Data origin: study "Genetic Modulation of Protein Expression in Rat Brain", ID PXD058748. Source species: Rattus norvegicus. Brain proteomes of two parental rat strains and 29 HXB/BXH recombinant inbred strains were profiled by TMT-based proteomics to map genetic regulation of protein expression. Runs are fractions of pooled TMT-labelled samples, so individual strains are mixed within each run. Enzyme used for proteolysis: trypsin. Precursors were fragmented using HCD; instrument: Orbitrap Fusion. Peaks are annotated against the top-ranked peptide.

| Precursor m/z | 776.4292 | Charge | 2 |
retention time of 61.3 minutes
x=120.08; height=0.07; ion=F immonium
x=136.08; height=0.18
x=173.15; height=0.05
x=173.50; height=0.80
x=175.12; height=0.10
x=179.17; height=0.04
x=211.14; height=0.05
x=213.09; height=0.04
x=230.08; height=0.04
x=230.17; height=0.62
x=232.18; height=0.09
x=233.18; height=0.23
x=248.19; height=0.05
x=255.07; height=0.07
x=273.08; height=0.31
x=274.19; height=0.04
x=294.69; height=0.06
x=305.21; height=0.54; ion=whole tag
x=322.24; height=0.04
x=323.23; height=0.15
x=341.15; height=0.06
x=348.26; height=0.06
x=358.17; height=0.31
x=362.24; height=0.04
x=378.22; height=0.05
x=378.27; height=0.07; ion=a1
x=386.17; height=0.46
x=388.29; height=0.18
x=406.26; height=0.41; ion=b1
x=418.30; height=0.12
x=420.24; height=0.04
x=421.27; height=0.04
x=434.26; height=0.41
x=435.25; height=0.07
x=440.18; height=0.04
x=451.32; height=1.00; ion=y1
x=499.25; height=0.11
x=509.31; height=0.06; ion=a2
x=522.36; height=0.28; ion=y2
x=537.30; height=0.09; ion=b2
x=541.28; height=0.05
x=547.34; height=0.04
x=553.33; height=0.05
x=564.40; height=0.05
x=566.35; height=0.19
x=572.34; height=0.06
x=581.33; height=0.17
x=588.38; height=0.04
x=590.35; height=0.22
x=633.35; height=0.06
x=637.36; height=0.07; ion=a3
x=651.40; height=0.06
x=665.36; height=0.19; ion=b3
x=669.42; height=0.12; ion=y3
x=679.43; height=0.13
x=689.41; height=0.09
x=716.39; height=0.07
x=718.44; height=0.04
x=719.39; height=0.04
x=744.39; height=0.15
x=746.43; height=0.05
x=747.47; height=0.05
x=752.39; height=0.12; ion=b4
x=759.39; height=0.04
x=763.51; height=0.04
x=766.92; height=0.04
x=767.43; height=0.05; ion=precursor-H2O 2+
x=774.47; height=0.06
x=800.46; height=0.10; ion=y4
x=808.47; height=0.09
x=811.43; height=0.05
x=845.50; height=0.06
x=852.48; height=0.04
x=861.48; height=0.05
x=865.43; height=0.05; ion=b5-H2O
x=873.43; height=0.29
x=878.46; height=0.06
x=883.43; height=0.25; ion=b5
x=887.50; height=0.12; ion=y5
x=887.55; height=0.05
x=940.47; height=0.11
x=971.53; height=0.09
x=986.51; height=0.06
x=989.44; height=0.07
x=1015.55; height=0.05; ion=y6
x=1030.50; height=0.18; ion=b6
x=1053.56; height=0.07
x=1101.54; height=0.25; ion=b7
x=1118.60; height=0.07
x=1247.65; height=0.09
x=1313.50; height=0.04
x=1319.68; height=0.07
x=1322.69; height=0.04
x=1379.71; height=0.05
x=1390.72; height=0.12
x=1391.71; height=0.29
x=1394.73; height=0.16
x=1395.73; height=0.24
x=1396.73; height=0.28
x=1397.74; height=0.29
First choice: (tmtpro)-TMQSMFAK(tmtpro)
Conf.: firm
Theoretical neutral mass: 1550.8446 Da | Backbone bonds with an ion: 7 of 7 | Protein: protein-tyrosine-phosphatase (Ptprd, A0ABK0L429)